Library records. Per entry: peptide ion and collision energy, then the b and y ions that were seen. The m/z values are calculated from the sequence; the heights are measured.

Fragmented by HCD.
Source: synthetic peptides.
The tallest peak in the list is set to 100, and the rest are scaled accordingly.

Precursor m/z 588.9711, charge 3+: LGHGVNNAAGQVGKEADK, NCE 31
147.113	23	y(1)
167.092	1	y(3)^2
171.113	1	b(2)
262.140	13	y(2)
308.172	31	b(3)
324.172	12	y(6)^2
333.177	18	y(3)
346.677	29	b(7)^2
382.196	45	b(8)^2
417.714	14	b(9)^2
446.225	9	b(10)^2
462.219	16	y(4)
464.262	11	b(5)
466.246	34	y(9)^2
501.764	20	y(10)^2
510.254	13	b(11)^2
537.283	9	y(11)^2
559.789	3	b(12)^2
578.305	13	b(6)
588.299	5	b(13)^2
590.314	7	y(5)
594.304	8	y(12)^2
647.336	100	y(6)
692.347	43	b(7)
700.860	8	y(14)^2
716.868	4	b(15)^2
729.371	56	y(15)^2
746.404	64	y(7)
752.387	4	b(16)^2
763.385	37	b(8)
797.900	8	y(16)^2
809.900	17	b(17)^2
826.411	6	y(17)^2
834.422	20	b(9)
874.463	14	y(8)
891.443	17	b(10)
931.484	80	y(9)
1002.521	42	y(10)
1019.502	18	b(11)
1073.559	5	y(11)
1118.570	1	b(12)
1175.592	1	b(13)
1187.601	1	y(12)

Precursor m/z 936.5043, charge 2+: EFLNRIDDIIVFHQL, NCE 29
260.160	18	y(2)
277.118	3	b(2)
397.219	68	y(3)
502.246	3	b(8)^2
544.288	41	y(4)
558.788	17	b(9)^2
615.330	17	b(10)^2
643.356	20	y(5)
660.346	4	b(5)
664.864	14	b(11)^2
738.398	6	b(12)^2
756.440	9	y(6)
773.430	3	b(6)
798.449	4	y(13)^2
806.928	48	b(13)^2
869.524	13	y(7)
870.957	89	b(14)^2
871.983	9	y(14)^2
888.457	19	b(7)
984.551	7	y(8)
1003.484	44	b(8)
1099.578	4	y(9)
1116.568	26	b(9)
1212.662	2	y(10)
1229.652	45	b(10)
1328.721	72	b(11)
1475.789	100	b(12)
1612.848	17	b(13)

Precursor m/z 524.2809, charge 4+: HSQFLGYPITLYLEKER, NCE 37
175.119	49	y(1)
225.098	30	b(2)
304.162	9	y(2)
307.158	7	b(5)^2
353.157	30	b(3)
419.227	23	y(6)^2
421.243	13	y(10)^3
432.257	24	y(3)
475.769	7	y(7)^2
500.225	64	b(4)
526.293	33	y(8)^2
561.299	35	y(4)
582.835	19	y(9)^2
613.309	9	b(5)
631.361	37	y(10)^2
670.331	68	b(6)
674.383	47	y(5)
837.446	84	y(6)
950.531	57	y(7)
1051.578	100	y(8)
1164.662	16	y(9)

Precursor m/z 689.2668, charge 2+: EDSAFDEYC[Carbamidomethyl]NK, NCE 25
147.113	5	y(1)
245.077	23	b(2)
261.156	14	y(2)
332.109	15	b(3)
403.146	12	b(4)
421.186	27	y(3)
488.197	13	y(7)^2
523.716	4	y(8)^2
550.214	8	b(5)
567.232	7	y(9)^2
584.250	38	y(4)
624.745	1	y(10)^2
665.241	3	b(6)
713.292	33	y(5)
794.284	3	b(7)
828.319	100	y(6)
975.388	89	y(7)
1046.425	19	y(8)
1117.378	1	b(9)
1133.457	26	y(9)
1231.421	1	b(10)
1248.484	2	y(10)

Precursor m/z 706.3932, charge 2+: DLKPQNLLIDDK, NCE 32
147.113	11	y(1)
229.118	4	b(2)
262.140	32	y(2)
348.687	1	b(6)^2
357.213	2	b(3)
377.167	18	y(3)
405.229	1	b(7)^2
461.771	1	b(8)^2
479.764	1	y(8)^2
490.251	12	y(4)
528.290	19	y(9)^2
582.325	1	b(5)
592.338	33	y(10)^2
603.335	9	y(5)
648.880	9	y(11)^2
696.367	2	b(6)
716.419	5	y(6)
809.452	4	b(7)
830.462	9	y(7)
922.536	6	b(8)
958.520	4	y(8)
1035.620	2	b(9)
1055.573	100	y(9)
1150.647	5	b(10)
1183.668	3	y(10)
1265.674	2	b(11)

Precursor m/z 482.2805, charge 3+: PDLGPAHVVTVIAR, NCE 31
175.119	13	y(1)
213.087	64	b(2)
246.156	4	y(2)
326.171	13	b(3)
344.674	100	b(7)^2
359.240	10	y(3)
383.193	7	b(4)
394.208	34	b(8)^2
443.743	7	b(9)^2
447.780	27	y(8)^2
458.309	14	y(4)
480.245	1	b(5)
483.298	3	y(9)^2
494.267	4	b(10)^2
531.825	28	y(10)^2
551.282	23	b(6)
559.356	64	y(5)
560.335	82	y(11)^2
616.877	64	y(12)^2
658.425	94	y(6)
674.391	87	y(13)^2
688.341	17	b(7)
757.493	45	y(7)
787.410	3	b(8)
894.552	9	y(8)
965.589	4	y(9)
1062.642	1	y(10)
1086.594	1	b(11)

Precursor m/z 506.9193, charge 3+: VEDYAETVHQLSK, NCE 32
147.113	76	y(1)
229.118	37	b(2)
234.145	19	y(2)
347.229	10	y(3)
471.256	9	y(8)^2
475.287	12	y(4)
506.775	100	y(9)^2
588.306	16	y(10)^2
612.346	25	y(5)
645.820	21	y(11)^2
710.341	16	y(12)^2
812.462	26	y(7)
941.505	31	y(8)
1012.542	19	y(9)